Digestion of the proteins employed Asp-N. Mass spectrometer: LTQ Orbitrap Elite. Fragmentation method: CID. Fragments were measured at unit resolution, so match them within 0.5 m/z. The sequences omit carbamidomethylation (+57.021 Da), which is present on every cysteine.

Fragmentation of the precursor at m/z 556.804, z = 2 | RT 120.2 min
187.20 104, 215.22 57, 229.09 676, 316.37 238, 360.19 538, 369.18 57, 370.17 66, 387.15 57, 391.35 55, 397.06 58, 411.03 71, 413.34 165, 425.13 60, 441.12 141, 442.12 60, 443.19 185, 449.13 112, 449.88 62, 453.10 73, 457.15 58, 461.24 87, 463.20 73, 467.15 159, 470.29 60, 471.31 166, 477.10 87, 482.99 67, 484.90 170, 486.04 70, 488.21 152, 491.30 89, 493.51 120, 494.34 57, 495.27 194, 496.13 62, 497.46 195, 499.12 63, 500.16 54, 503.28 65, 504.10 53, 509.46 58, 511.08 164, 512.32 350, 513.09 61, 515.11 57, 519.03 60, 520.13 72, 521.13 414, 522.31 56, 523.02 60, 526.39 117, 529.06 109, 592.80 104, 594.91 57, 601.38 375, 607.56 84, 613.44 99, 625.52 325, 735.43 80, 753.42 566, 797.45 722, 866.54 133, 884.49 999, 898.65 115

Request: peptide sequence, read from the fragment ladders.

The precursor has m/z 556.804 and charge 2+, which gives a neutral mass of 1111.593 Da.

The y ions, taken from the C-terminus, build up from water plus a proton (19.018):
y2 229.09: +210.07 = a gap, perhaps L/I + P
y3 360.19: +131.10 = M
y4 488.21: +128.02 = K/Q
y5 601.38: +113.17 = L/I
y7 797.45: +196.07 = a gap, perhaps P + V
y8 898.65: +101.20 = T
The gap from the last y ion to the whole peptide (MH+) is 213.95, which corresponds to a gap, perhaps D + V, or L/I + T

b series, read from the N-terminus, starting from a proton (1.007):
b2 215.22: +214.21 = a gap, perhaps D + V, or L/I + T
b3 316.37: +101.15 = T
b4 413.34: +96.97 = P
b5 512.32: +98.98 = V
b6 625.52: +113.20 = L/I
b7 753.42: +127.90 = K/Q
b8 884.49: +131.07 = M
Last b ion to MH+ minus water: 210.10 = a gap, perhaps L/I + P

Together the steps give [214.21]TPVL(K/Q)M[210.07], with each open stretch written as its mass. L is written for L/I.

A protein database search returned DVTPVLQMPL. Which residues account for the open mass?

DV accounts for the 214.21 gap (calc. 214.095).
PL accounts for the 210.07 gap (calc. 210.137).
Peptide mass: 1111.595 Da (calculated).

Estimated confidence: 99%
Annotation: 187.20 -> a2+; 215.22 -> b2+; 229.09 -> y2+; 316.37 -> b3+; 360.19 -> y3+; 413.34 -> b4+; 470.29 -> y4-H2O+; 471.31 -> y4-NH3+; 488.21 -> y4+; 512.32 -> b5+; 601.38 -> y5+; 625.52 -> b6+; 735.43 -> b7-H2O+; 753.42 -> b7+; 797.45 -> y7+; 866.54 -> b8-H2O+; 884.49 -> b8+; 898.65 -> y8+